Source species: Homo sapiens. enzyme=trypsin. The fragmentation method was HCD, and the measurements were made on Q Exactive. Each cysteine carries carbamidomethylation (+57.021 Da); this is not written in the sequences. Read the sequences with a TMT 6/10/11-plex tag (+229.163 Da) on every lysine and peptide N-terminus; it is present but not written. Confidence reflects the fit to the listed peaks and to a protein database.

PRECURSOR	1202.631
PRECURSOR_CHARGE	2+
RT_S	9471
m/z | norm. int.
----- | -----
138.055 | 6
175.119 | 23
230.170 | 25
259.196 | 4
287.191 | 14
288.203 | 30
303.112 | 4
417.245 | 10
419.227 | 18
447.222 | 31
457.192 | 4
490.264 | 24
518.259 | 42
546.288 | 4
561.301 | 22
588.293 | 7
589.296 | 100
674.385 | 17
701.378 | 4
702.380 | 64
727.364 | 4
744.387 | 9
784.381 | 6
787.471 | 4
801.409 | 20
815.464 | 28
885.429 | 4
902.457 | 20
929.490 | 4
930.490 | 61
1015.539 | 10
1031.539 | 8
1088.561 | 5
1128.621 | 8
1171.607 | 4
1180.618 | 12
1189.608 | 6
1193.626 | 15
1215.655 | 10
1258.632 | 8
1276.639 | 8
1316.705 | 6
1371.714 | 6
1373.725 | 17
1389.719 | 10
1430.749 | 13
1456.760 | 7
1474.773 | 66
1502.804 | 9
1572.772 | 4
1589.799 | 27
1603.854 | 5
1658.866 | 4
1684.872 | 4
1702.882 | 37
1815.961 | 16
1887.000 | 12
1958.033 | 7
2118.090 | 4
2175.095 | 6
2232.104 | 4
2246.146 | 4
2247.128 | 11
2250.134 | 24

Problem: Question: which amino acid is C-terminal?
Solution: The residue is arginine (R).

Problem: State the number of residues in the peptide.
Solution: It has 21 residues.

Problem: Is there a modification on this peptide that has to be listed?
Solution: Modifications to report: none.

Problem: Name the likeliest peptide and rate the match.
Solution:
1) GCAAILDTGTSLITGPTEEIR: 0.99

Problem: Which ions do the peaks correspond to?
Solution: 175.12 (y1), 288.20 (y2), 417.25 (y3), 546.29 (y4), 744.39 (y6), 801.41 (y7), 902.46 (y8), 1015.54 (y9), 1128.62 (y10), 1215.66 (y11), 1316.71 (y12), 1373.73 (y13), 1474.77 (y14), 1589.80 (y15), 1702.88 (y16), 1815.96 (y17), 1887.00 (y18), 1958.03 (y19), 2118.09 (y20), 287.19 (b1), 447.22 (b2), 518.26 (b3), 589.30 (b4), 702.38 (b5), 815.46 (b6), 930.49 (b7), 1031.54 (b8), 1088.56 (b9), 1189.61 (b10), 1276.64 (b11), 1389.72 (b12), 1502.80 (b13), 1603.85 (b14), 727.36 (y6-NH3), 784.38 (y7-NH3), 885.43 (y8-NH3), 1456.76 (y14-H2O), 1572.77 (y15-NH3), 1684.87 (y16-H2O), 1171.61 (b10-H2O), 1258.63 (b11-H2O), 1371.71 (b12-H2O), 259.20 (a1), 419.23 (a2), 490.26 (a3), 561.30 (a4), 674.39 (a5), 787.47 (a6), 1193.63 (precursor-H2O²⁺), 303.11 (int(CAA)), 457.19 (int(PTEE)), 230.17 (intact tag)

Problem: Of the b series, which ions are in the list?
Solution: b1, b2, b3, b4, b5, b6, b7, b8, b9, b10, b11, b12, b13 and b14.

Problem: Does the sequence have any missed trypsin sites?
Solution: Zero missed sites.